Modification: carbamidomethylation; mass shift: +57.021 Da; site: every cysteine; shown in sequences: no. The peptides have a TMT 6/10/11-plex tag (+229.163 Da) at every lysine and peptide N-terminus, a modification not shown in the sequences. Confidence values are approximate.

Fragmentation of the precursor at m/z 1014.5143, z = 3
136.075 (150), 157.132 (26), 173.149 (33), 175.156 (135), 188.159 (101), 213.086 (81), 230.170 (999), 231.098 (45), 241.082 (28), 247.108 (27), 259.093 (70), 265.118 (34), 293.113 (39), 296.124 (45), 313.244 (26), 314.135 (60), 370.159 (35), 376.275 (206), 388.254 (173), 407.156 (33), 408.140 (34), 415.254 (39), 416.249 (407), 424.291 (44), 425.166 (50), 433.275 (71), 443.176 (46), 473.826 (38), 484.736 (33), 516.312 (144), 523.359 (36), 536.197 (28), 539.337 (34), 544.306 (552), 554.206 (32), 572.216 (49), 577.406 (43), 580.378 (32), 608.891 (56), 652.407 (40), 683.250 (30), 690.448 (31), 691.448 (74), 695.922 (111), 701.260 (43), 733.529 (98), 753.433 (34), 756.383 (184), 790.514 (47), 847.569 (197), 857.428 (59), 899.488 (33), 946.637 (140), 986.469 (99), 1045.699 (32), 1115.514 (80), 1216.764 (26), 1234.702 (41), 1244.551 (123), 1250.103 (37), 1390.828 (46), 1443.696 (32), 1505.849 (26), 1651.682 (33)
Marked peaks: 230.170: cleaved tag; 544.306: b2+; 416.249: b1+; 376.275: y1+; 847.569: y3+; 756.383: b4+; 388.254: a1+; 136.075: Imm-Y; 516.312: a2+; 946.637: y4+; 1244.551: b8+; 695.922: y9++; 986.469: b6+; 733.529: y2+; 213.086: internal PD; 1115.514: b7+; 259.093: internal EE; 314.135: internal PDT; 857.428: b5+; 608.891: y7++; 572.216: internal PDTEE; 443.176: internal PDTE; 1390.828: y9+; 296.124: internal PDT-H2O; 231.098: internal TE; 424.291: y3++; 701.260: internal PDTEEE; 652.407: y8++; 293.113: internal EY; 473.826: y4++; 523.359: y5++; 408.140: internal YED; 753.433: y10++; 265.118: internal EY-CO; 899.488: y12++; 1651.682: b11+; 1045.699: y5+; 580.378: y6++; 241.082: internal EE-H2O; 1505.849: y10+; 1216.764: y7+
Likeliest peptide: WQPDTEEEYEDSSGNVVNKK (99%)
Error: -0.8 ppm | Explained intensity: 82% | Backbone bonds with an ion: 17 of 19

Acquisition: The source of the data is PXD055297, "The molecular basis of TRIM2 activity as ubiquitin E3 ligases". The study covers Homo sapiens and Mus musculus. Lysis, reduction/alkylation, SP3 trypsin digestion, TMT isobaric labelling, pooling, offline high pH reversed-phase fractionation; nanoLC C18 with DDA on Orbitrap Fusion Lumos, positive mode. Conditions of this sample: method: TMT isobaric labelling, high pH reversed-phase fractionation, nanoLC-MS/MS DDA; fraction: fraction 11. Proteins were subjected to digestion with trypsin. Fragmentation used: HCD.